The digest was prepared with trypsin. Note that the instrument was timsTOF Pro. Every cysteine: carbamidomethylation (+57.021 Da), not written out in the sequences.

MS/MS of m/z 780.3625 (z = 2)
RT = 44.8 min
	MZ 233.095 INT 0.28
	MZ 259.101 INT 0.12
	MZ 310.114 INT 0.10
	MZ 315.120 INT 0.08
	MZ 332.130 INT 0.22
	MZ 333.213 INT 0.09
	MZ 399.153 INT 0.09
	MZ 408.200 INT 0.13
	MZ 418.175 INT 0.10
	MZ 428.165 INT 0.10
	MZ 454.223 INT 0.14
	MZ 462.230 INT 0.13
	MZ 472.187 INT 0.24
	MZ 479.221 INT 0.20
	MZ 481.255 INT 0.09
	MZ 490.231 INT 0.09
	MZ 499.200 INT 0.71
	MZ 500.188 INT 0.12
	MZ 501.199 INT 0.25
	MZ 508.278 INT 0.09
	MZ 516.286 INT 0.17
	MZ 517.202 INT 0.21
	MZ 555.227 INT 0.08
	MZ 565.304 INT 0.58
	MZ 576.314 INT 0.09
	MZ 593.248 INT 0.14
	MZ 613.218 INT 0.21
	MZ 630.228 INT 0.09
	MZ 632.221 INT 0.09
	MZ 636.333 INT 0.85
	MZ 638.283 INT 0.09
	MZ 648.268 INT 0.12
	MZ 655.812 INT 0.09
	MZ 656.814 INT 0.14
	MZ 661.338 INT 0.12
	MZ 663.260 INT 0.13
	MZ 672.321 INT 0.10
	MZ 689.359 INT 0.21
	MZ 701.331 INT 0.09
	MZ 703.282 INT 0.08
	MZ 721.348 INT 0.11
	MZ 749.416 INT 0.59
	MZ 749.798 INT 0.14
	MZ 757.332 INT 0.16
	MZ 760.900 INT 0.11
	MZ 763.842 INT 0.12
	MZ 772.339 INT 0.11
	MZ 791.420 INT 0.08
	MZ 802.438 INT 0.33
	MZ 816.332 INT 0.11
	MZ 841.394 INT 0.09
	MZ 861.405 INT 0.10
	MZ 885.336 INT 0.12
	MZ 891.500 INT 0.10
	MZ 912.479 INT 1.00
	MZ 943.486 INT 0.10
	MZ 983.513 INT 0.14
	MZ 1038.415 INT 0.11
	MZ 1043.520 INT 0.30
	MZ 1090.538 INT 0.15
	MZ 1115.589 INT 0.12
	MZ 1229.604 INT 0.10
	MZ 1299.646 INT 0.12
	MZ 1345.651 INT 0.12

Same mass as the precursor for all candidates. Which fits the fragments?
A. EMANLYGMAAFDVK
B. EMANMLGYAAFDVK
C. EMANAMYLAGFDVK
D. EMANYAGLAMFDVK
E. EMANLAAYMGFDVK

Choose C, EMANAMYLAGFDVK. Matching b and y ions: 3 for A, 4 for B, 9 for C, 3 for D and 5 for E.

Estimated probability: 99%
Peak labels: a2 (233.10), b3 (332.13), b4-18 (428.17), b5-18 (499.20), b5-17 (500.19), y4 (508.28), b5 (517.20), y5 (565.30), b6-18 (630.23), y6 (636.33), y7 (749.42), y8 (912.48), y9 (1043.52), y12 (1299.65)